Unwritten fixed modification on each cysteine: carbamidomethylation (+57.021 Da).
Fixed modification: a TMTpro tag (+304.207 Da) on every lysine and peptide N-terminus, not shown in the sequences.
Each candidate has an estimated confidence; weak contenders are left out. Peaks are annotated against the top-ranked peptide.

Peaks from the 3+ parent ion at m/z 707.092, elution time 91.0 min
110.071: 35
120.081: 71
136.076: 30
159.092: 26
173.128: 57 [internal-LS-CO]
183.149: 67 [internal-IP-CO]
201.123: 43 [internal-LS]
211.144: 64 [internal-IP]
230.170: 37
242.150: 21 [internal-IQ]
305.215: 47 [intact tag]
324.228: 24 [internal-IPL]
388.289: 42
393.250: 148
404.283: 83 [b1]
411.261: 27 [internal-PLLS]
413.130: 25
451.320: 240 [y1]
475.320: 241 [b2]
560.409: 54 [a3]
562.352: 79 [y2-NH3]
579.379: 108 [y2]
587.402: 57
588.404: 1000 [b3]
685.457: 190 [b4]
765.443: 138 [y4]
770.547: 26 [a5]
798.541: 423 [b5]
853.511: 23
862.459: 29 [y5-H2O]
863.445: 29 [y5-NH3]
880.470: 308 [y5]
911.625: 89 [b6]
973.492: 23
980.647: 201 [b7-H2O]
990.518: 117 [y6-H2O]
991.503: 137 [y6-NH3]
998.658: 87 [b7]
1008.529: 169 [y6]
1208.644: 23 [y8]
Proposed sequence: VAIPLLSIQN[Deamidated]GEQK
Confidence: confident
Calculated mass: 2118.2546 Da | Bond coverage: 12 of 13 | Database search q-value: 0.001 | Precursor neutral mass: 2118.254 Da | Order not fixed by the main ion series: G11-E12

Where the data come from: Origin (species): Rattus norvegicus. Sample details: material: hippocampus; time: young adult (8 weeks old at start); tmt mix: ethanol gavage and water gavage rats; fraction: 14. Enzyme used for proteolysis: trypsin. Acquisition instrument: Q Exactive HF.